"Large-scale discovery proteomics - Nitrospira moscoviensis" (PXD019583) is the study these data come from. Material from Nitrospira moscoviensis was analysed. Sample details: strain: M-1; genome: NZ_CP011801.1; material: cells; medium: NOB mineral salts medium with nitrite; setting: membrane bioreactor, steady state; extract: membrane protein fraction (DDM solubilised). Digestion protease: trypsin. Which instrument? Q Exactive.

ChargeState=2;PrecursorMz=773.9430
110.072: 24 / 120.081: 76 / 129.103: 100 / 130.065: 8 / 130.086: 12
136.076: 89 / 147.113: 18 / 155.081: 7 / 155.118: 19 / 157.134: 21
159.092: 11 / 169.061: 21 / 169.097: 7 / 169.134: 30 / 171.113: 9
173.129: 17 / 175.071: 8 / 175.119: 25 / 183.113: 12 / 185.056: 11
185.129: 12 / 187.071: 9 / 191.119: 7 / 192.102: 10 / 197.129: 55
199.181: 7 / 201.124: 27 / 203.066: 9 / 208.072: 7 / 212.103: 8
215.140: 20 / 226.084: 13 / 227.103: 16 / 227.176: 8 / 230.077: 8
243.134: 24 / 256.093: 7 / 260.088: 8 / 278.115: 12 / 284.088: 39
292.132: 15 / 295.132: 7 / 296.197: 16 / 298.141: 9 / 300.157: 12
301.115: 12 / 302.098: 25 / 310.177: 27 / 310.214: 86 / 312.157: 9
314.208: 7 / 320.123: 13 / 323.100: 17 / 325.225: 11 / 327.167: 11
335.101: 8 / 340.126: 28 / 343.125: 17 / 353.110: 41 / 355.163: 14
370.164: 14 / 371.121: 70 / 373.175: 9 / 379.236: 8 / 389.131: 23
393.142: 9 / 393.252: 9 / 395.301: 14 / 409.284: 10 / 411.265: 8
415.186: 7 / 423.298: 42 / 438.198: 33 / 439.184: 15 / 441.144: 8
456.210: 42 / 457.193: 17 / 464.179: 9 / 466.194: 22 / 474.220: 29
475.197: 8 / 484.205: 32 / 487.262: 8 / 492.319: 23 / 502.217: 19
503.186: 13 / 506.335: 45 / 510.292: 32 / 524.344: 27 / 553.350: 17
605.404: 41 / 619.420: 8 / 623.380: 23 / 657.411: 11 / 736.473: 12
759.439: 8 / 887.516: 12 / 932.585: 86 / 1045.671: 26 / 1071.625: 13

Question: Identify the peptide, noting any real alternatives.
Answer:
#1 EGDSIIPVIITVYK (almost certain)

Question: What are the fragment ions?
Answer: 129.103 = y1-H2O; 130.086 = y1-NH3; 136.076 = imm(Y); 147.113 = y1; 169.061 = b2-H2O; 187.071 = b2; 260.088 = internal-GDS; 284.088 = b3-H2O; 296.197 = internal-SII-H2O; 302.098 = b3; 310.177 = y2; 310.214 = internal-IPV; 314.208 = internal-SII; 371.121 = b4-H2O; 373.175 = internal-GDSI; 389.131 = b4; 411.265 = internal-SIIP; 423.298 = internal-IIPV; 474.220 = a5; 484.205 = b5-H2O; 502.217 = b5; 510.292 = y4; 524.344 = internal-PVIIT; 623.380 = y5; 736.473 = y6; 932.585 = y8; 1045.671 = y9

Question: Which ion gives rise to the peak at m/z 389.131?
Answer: For m/z 389.131, the assignment is b4: the first 4 residues (EGDS), charge 1+.

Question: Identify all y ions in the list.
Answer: y1, y2, y4, y5, y6, y8 and y9.